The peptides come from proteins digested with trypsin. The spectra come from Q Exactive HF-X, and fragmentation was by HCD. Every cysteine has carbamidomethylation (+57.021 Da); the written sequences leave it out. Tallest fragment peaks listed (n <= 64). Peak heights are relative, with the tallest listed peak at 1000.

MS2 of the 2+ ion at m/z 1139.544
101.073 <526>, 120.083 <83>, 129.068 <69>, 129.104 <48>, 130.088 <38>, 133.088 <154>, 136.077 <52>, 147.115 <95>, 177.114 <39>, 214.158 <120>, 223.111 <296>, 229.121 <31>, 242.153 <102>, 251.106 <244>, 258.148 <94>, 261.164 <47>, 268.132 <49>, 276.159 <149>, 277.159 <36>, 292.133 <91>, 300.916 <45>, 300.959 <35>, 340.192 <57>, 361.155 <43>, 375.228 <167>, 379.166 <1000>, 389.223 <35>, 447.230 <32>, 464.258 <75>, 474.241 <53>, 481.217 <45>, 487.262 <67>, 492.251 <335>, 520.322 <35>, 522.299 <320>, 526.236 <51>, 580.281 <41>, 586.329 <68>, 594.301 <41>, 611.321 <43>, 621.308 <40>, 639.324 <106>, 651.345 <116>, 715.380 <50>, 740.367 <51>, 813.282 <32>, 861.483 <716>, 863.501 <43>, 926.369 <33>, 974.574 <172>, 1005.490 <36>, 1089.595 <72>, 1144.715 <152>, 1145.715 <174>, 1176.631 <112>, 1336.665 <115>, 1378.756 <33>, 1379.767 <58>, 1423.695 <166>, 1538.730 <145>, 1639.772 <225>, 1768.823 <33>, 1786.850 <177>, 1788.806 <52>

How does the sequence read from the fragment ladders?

The precursor, m/z 1139.544 with charge state 2+, has neutral mass 2277.073 Da.

y series read C-terminus first; origin at water plus a proton (19.018):
y1 147.115: +128.097 = K
y2 276.159: +129.044 = E
y3 375.228: +99.069 = V
y4 522.299: +147.071 = F
y5 651.345: +129.046 = E
y7 861.483: +210.138 = a gap that may be L/I + P (this step gives no order)
y8 974.574: +113.091 = L/I
y9 1089.595: +115.021 = D
y10 1176.631: +87.036 = S
y11 1336.665: +160.034 = C(+57.02)
y12 1423.695: +87.030 = S
y13 1538.730: +115.035 = D
y14 1639.772: +101.042 = T
y15 1786.850: +147.078 = F
Final y -> MH+: 491.23 = unidentified residues

b series, read from the N-terminus, starting from a proton (1.007):
b2 251.106: +250.099 = a gap that may be S + Y (this step gives no order)
b3 379.166: +128.060 = Q
b4 492.251: +113.085 = L/I
b5 639.324: +147.073 = F
b6 740.367: +101.043 = T

The steps fix [250.099]QLFTDSCSDL[210.138]EFVEK, where a mass stands for residues that they leave open. Mass does not tell L from I, so L stands for either.

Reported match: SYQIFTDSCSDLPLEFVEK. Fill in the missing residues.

250.099: SY, 250.095 by calculation
210.138: PL, 210.137 by calculation
Total: 2277.051 Da calculated, 2277.073 Da from the precursor.

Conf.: firm, 99%
Ions assigned: 101.073 Imm-Q | 120.083 Imm-F | 129.104 y1-H2O | 130.088 y1-NH3 | 136.077 Imm-Y | 147.115 y1 | 214.158 int QI-CO | 223.111 a2 | 229.121 int DL | 242.153 int QI | 251.106 b2 | 258.148 y2-H2O | 261.164 int IF | 276.159 y2 | 292.133 int YQ | 340.192 int PLE | 361.155 b3-H2O | 375.228 y3 | 379.166 b3 | 389.223 int QIF | 464.258 a4 | 474.241 b4-H2O | 487.262 int PLEF | 492.251 b4 | 522.299 y4 | 586.329 int PLEFV | 621.308 b5-H2O | 639.324 b5 | 651.345 y5 | 715.380 int PLEFVE | 740.367 b6 | 861.483 y7 | 974.574 y8 | 1005.490 y17-H2O^2 | 1089.595 y9 | 1176.631 y10 | 1336.665 y11 | 1423.695 y12 | 1538.730 y13 | 1639.772 y14 | 1768.823 y15-H2O | 1786.850 y15